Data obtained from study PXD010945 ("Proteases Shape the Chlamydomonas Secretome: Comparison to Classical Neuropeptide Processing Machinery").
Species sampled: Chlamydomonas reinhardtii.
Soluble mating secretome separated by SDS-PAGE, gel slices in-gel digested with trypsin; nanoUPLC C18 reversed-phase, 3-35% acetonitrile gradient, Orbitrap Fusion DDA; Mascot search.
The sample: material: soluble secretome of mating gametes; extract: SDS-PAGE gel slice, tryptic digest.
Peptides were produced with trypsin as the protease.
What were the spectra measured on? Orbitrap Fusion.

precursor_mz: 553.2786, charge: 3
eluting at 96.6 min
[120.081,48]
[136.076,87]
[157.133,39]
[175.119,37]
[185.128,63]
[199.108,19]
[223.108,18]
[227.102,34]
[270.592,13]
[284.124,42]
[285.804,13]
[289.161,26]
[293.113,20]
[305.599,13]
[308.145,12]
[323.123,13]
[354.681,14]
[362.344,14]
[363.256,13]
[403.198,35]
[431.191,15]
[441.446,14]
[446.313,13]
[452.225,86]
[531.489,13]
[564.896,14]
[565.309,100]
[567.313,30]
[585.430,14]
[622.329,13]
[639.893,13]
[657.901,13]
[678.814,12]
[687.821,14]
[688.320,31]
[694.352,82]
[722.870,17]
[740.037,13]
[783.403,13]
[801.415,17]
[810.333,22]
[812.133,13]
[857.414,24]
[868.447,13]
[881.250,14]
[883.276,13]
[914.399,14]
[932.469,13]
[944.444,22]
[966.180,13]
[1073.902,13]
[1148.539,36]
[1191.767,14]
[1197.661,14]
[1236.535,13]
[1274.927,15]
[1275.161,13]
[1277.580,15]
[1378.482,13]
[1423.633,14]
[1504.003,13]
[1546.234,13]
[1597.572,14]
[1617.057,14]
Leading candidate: IAVPEGFSYELYNR (99%)
Modified residues: none
Elemental formula: C77H112N18O23
Calculated monoisotopic mass: 1656.8148 Da
Explained intensity: 59%
Bond coverage: 12 of 13
Species: Chlamydomonas reinhardtii
Measured neutral mass: 1656.814 Da
Order taken from the database: I1-A2
Peak annotations:
[120.081,48] "immonium F"
[136.076,87] "immonium Y"
[157.133,39] "a2"
[175.119,37] "y1"
[185.128,63] "b2"
[199.108,19] "int. PE-CO"
[223.108,18] "unassigned"
[227.102,34] "int. PE"
[270.592,13] "unassigned"
[284.124,42] "int. PEG"
[285.804,13] "unassigned"
[289.161,26] "y2"
[293.113,20] "int. YE"
[305.599,13] "unassigned"
[308.145,12] "unassigned"
[323.123,13] "unassigned"
[354.681,14] "unassigned"
[362.344,14] "unassigned"
[363.256,13] "unassigned"
[403.198,35] "unassigned"
[431.191,15] "int. PEGF"
[441.446,14] "unassigned"
[446.313,13] "unassigned"
[452.225,86] "y3"
[531.489,13] "unassigned"
[564.896,14] "unassigned"
[565.309,100] "y4"
[567.313,30] "b6"
[585.430,14] "unassigned"
[622.329,13] "unassigned"
[639.893,13] "unassigned"
[657.901,13] "unassigned"
[678.814,12] "y11-H2O++"
[687.821,14] "y11++"
[688.320,31] "unassigned"
[694.352,82] "y5"
[722.870,17] "unassigned"
[740.037,13] "unassigned"
[783.403,13] "b8-H2O"
[801.415,17] "b8"
[810.333,22] "unassigned"
[812.133,13] "unassigned"
[857.414,24] "y6"
[868.447,13] "unassigned"
[881.250,14] "unassigned"
[883.276,13] "unassigned"
[914.399,14] "unassigned"
[932.469,13] "unassigned"
[944.444,22] "y7"
[966.180,13] "unassigned"
[1073.902,13] "unassigned"
[1148.539,36] "y9"
[1191.767,14] "unassigned"
[1197.661,14] "unassigned"
[1236.535,13] "unassigned"
[1274.927,15] "unassigned"
[1275.161,13] "unassigned"
[1277.580,15] "y10"
[1378.482,13] "unassigned"
[1423.633,14] "unassigned"
[1504.003,13] "unassigned"
[1546.234,13] "unassigned"
[1597.572,14] "unassigned"
[1617.057,14] "unassigned"